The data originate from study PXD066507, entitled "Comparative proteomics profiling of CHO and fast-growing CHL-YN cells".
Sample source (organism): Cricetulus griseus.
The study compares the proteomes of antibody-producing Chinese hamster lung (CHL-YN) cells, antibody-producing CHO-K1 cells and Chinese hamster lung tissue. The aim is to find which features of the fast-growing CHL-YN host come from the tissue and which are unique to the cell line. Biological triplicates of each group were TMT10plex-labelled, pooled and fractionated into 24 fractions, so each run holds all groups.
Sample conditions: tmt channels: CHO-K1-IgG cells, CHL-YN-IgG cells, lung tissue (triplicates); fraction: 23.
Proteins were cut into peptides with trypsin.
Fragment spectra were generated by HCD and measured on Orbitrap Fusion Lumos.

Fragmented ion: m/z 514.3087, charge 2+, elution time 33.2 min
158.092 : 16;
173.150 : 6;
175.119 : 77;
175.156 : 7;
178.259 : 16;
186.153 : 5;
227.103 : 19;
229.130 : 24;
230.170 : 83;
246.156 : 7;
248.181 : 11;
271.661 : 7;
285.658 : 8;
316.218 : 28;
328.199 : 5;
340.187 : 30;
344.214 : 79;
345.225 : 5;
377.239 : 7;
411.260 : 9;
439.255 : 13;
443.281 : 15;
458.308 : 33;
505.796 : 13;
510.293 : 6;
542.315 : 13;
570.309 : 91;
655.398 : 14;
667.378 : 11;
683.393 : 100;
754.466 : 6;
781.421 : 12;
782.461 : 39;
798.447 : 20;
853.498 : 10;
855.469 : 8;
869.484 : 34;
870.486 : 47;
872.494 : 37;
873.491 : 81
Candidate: [+229.1629]-NPEIVAR
Confidence in the match: 70%
Lower-ranked matches: [+229.1629]-NPELVAR 25%
Leucine and isoleucine cannot be told apart here.
Measured neutral mass: 1026.603 Da
Ion assignments under the best match:
158.092,y1-NH3
175.119,y1
227.103,PE internal
229.130,y2-NH3
230.170,whole tag
246.156,y2
316.218,a1
328.199,y3-NH3
340.187,PEI internal
344.214,b1
345.225,y3
439.255,PEIV internal
458.308,y4
505.796,precursor-NH3 2+
510.293,PEIVA internal
542.315,a3
570.309,b3
655.398,a4
667.378,y6-NH3
683.393,b4
754.466,a5
782.461,b5
853.498,b6